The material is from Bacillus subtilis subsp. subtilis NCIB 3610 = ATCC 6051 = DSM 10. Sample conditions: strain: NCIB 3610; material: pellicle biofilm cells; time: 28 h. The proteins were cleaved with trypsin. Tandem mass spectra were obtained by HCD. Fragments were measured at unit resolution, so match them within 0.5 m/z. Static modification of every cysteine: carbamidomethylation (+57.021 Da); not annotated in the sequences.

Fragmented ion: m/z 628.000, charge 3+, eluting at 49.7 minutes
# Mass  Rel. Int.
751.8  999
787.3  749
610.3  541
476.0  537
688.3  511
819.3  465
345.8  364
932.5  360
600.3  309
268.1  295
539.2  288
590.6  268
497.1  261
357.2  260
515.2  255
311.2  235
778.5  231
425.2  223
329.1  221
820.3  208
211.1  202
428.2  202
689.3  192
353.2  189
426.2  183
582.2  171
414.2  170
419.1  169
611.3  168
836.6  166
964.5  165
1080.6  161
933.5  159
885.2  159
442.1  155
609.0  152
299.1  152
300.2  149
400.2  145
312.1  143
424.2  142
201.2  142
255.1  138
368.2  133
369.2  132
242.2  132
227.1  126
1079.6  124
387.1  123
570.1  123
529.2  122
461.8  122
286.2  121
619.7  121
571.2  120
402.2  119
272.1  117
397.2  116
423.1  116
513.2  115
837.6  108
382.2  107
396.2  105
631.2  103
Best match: IPVAPGMHFLMGGVSVNR
Estimated probability: 99%
Chemical formula: C84H136N24O21S2
Bond coverage: 10 of 17
Neutral mass: 1880.978 Da
Order not shown by the fragments: P5-M7, G13-R18
Fragment matches: 631.2 y6, 688.3 y7, 819.3 y8, 932.5 y9, 1079.6 y10, 609.0 y11^2, 751.8 y14^2, 787.3 y15^2, 836.6 y16^2, 885.2 y17^2, 211.1 b2, 402.2 b8^2, 476.0 b9^2, 272.1 y2-17, 689.3 y7 iso1, 820.3 y8 iso1, 933.5 y9 iso1